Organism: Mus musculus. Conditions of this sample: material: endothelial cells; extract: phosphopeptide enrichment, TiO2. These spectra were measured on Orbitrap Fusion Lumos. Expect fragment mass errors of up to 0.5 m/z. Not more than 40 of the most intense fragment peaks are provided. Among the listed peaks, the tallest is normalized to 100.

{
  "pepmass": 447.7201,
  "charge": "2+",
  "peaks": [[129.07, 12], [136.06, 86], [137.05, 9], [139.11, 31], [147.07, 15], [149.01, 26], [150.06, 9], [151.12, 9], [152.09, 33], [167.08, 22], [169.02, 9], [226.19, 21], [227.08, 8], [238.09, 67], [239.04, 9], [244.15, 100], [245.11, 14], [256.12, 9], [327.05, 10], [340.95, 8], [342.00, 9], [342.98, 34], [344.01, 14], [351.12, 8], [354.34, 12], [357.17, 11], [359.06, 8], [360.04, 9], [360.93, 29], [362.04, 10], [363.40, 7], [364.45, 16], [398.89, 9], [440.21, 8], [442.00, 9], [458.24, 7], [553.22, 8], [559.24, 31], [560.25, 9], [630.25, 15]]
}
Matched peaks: y1-H2O at 129.07 | y1 at 147.07 | b2-H3PO4 at 167.08 | y2-H2O at 226.19 | b3-H3PO4 at 238.09 | y2 at 244.15 | y3 at 357.17 | prec-H3PO4²⁺ at 398.89 | b5-H3PO4 or y4-H2O at 440.21 | y4 at 458.24 | b6-H3PO4 at 553.22 | y5 at 559.24 | y5+i at 560.25 | y6 at 630.25
Suggested sequence: S[Phospho]PATTLPK, secure
Calculated monoisotopic mass: 893.4259 Da
Precursor error: -0.3 ppm
Explained intensity: 44%
Cleavages seen: 6 of 7
Taxon: Mus musculus
Stretches of unproven order: S1-P2